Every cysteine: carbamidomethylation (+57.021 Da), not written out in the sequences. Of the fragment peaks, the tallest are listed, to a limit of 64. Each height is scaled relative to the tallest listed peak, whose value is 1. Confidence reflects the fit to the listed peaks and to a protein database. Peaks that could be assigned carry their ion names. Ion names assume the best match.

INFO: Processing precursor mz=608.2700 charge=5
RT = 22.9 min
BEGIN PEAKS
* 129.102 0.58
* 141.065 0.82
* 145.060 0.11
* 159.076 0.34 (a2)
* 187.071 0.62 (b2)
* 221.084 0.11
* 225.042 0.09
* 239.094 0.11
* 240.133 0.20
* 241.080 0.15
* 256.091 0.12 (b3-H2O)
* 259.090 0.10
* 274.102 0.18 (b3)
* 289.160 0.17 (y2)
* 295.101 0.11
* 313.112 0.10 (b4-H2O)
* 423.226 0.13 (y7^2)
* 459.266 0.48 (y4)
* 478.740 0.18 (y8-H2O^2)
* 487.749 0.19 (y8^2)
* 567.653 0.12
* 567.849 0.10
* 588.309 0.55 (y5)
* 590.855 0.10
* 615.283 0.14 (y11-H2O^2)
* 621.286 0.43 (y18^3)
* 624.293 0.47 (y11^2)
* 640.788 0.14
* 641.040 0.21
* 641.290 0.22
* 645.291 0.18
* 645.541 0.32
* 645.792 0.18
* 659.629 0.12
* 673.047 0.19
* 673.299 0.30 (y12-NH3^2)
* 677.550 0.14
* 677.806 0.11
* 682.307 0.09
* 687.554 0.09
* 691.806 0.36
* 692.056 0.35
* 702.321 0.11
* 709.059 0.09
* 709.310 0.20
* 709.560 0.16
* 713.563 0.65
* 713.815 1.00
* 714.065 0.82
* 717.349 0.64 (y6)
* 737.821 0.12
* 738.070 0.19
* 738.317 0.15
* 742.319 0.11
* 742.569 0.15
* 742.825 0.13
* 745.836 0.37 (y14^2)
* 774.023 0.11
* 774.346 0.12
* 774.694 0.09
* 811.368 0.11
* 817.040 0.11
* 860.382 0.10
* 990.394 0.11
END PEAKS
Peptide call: ADSGEEENTKNGGEKGADSGEEKEEGINR as its M+1 isotope, 0.85
PTMs: none
Monoisotopic mass: 3035.3188 Da
Matched intensity: 35%
Backbone bonds with an ion: 11 of 28
Protein: Protein PBDC1 (PBDC1, Q9BVG4)
Location: 179-207

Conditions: The sample was obtained from Homo sapiens. Digestion of the proteins employed trypsin. Fragmentation | HCD.